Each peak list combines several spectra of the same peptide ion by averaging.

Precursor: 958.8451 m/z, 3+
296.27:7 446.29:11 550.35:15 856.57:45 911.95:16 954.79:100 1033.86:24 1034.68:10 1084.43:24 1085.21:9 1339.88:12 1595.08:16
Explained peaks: 446.29: y4+, 550.35: b7+, 856.57: y8+, 911.95: y30+++, 954.79: y20++, 1033.86: y22++, 1084.43: y23++, 1339.88: y14+, 1595.08: y17+
Proposed sequence: AAAPAPAASTASPESPASGAVAGKPTVLVAEK 0.90
Chemical formula: C125H208N34O43
Share of listed intensity explained: 91%
Bond coverage: 9 of 31

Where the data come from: The sample analysed here came from Zea mays. Fragmentation method: HCD. Fragment masses are of low resolution, good to about 0.5 m/z.